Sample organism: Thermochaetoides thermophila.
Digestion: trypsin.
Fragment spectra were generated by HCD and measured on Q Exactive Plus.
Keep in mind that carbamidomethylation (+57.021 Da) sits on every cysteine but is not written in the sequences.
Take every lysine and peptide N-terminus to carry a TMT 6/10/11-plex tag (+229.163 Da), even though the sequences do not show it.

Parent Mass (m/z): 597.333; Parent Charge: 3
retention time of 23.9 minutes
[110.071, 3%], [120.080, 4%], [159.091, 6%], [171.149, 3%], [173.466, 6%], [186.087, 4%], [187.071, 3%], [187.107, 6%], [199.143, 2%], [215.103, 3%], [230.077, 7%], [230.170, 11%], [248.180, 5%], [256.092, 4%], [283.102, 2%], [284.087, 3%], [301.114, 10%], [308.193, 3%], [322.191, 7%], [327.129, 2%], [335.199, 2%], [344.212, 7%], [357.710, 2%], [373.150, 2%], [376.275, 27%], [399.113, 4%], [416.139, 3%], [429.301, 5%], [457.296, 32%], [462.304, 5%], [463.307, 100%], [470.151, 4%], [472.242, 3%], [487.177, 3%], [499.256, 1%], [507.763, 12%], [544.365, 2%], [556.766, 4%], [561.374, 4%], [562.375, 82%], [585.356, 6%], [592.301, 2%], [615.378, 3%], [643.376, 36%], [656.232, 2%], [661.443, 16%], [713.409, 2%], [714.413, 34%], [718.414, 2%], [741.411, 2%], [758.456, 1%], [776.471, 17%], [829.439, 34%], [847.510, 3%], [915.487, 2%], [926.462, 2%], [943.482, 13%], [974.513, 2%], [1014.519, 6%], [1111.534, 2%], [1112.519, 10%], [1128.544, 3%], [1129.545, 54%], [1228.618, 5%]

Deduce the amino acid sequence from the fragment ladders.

With m/z 597.333 and charge 3+, the precursor has a neutral mass of 1788.977 Da.

Here is the y series, read from the C-terminus and starting from water plus a proton (19.018):
y1 376.275: +357.257 = K(+229.16)
y2 463.307: +87.032 = S
y3 562.375: +99.068 = V
y4 661.443: +99.068 = V
y5 776.471: +115.028 = D
y6 847.510: +71.039 = A
What remains between the final y ion and the whole peptide (MH+)? 942.47 = a gap of unknown composition

b ladder from the N-terminus, baseline proton = 1.007:
b1 344.212: +343.205 = N with the terminal +229.16
b2 457.296: +113.084 = L/I
b3 643.376: +186.080 = W
b4 714.413: +71.037 = A
b5 829.439: +115.026 = D
b6 943.482: +114.043 = N
b7 1014.519: +71.037 = A
b8 1129.545: +115.026 = D
b9 1228.618: +99.073 = V
From: last b ion; to: whole peptide (MH+ - H2O); difference: 543.36 = a gap that may be K(+229.16) + W (this step gives no order)

The spectrum is assigned to NIWADNADVVSK, calculated mass 1788.978 Da. The mass differences alone cannot distinguish L from I.

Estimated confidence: near certain
Explained peaks: Imm-W at 159.091, internal VV-CO at 171.149, internal NA at 186.087, internal AD at 187.071, internal VS at 187.107, internal VV at 199.143, internal DV at 215.103, internal DN at 230.077, cleaved tag at 230.170, internal ADN at 301.114, b(1) at 344.212, internal WAD at 373.150, y(1) at 376.275, internal DNAD at 416.139, a(2) at 429.301, b(2) at 457.296, y(2) at 463.307, y(3)-H2O at 544.365, y(3) at 562.375, a(3) at 615.378, b(3) at 643.376, y(4) at 661.443, b(4) at 714.413, y(5)-H2O at 758.456, y(5) at 776.471, b(5) at 829.439, y(6) at 847.510, a(6) at 915.487, b(6)-NH3 at 926.462, b(6) at 943.482, b(7) at 1014.519, b(8)-H2O at 1111.534, b(8)-NH3 at 1112.519, b(8) at 1129.545, b(9) at 1228.618